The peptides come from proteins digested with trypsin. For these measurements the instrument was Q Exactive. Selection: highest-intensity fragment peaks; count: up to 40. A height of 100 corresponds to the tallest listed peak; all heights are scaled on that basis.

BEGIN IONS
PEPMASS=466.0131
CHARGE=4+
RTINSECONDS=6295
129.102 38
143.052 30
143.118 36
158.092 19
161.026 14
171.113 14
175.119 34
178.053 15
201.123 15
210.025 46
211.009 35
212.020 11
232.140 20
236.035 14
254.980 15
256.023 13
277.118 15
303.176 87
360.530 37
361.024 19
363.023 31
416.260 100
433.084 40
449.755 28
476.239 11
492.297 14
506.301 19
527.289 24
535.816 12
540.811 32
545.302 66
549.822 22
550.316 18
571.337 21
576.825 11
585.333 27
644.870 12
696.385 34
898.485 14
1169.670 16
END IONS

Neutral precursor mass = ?
Using (m/z − 1.00728) × 4, the mass is 1860.023 Da.

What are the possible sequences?
1. KATDVRAVGLSAFELAGR, probability 0.99

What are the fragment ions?
143.118 [int AV-CO], 158.092 [y1-NH3], 171.113 [int AV], 175.119 [y1], 201.123 [int LS], 232.140 [y2], 277.118 [int FE], 303.176 [y3], 416.260 [y4], 449.755 [b9^2+], 506.301 [b10^2+], 527.289 [y5-H2O], 540.811 [b11-H2O^2+], 545.302 [y5], 576.825 [b12-NH3^2+], 585.333 [b12^2+], 1169.670 [b12]

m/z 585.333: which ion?
Peak at m/z 585.333, assigned b12^2+: the first 12 residues (KATDVRAVGLSA), charge 2+.

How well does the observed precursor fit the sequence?
Calc. m/z 466.0127, error +0.8 ppm.

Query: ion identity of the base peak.
m/z: 416.260 | Ion: y4 | Description: the last 4 residues (LAGR), charge 1+